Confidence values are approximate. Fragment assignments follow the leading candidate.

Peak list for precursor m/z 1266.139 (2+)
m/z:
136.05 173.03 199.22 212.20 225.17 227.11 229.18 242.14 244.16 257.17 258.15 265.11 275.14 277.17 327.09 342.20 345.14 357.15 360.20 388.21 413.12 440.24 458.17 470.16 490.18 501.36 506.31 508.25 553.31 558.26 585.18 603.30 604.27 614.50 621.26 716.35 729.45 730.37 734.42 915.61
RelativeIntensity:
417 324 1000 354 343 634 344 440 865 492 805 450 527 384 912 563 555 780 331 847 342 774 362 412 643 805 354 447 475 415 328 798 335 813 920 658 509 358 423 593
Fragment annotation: 275.14 (y2 +QK), 388.21 (y3 +L), 501.36 (y4 +L), 614.50 (y5 +L), 729.45 (y6 +D), 915.61 (y7 +W), 227.11 (b2 +LI), 342.20 (b3 +D), 470.16 (b5 +GA), 734.42 (b7 +TY), 257.17 (y2-H2O), 553.31 (b6-H2O), 716.35 (b7-H2O), 199.22 (a2), 136.05 (imm(Y))
Sequence: LIDGATYLFTNDYEWDLLLQK
Conf.: firm, 99%
Mods: none; Matched intensity: 41%; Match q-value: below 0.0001; Protein's organism: Mycolicibacterium smegmatis

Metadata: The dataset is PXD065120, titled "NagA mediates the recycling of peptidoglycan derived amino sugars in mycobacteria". Species sampled: Mycolicibacterium smegmatis. Experimental condition: material: whole cells; medium: Middlebrook 7H9; time: mid-exponential phase (OD600 0.8); genotype: nagA deletion mutant. Protein digestion was performed with trypsin. Tandem mass spectra were obtained on Orbitrap Fusion. MS2 resolution: low (0.5 m/z tolerance).